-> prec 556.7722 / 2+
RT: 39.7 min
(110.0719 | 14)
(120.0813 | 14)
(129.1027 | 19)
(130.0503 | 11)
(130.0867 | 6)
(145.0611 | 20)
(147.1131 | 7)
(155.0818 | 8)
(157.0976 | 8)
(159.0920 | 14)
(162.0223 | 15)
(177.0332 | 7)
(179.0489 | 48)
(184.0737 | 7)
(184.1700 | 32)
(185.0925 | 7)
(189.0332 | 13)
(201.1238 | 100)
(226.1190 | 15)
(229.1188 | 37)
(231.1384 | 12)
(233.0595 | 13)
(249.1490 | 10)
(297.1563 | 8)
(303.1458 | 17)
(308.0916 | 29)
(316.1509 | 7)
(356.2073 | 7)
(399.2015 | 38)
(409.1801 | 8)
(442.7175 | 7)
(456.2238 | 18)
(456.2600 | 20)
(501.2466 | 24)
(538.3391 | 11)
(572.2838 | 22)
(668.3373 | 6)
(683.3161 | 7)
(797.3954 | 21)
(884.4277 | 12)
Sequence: DISPQAPTHF
Confidence: very strong
Molecular formula: C50H73N13O16; Monoisotopic mass: 1111.5298 Da; Mass error: +0.0 ppm; Explained intensity: 51%; Bond coverage: 5 of 9; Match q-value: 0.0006; Precursor neutral mass: 1111.530 Da
Fragment assignments: 110.0719: imm H, 120.0813: imm F, 157.0976: internal SP-28, 185.0925: internal SP, 201.1238: a2, 226.1190: internal PQ, 229.1188: b2, 297.1563: internal PQA, 303.1458: y2, 316.1509: b3, 399.2015: y7(2+), 442.7175: y8(2+), 501.2466: y4, 572.2838: y5, 683.3161: y6-17, 797.3954: y7, 884.4277: y8

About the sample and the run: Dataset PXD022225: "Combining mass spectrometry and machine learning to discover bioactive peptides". The biological material was derived from Mus musculus. Peptides analyzed as is, no protease digest. Peptides were fragmented with HCD.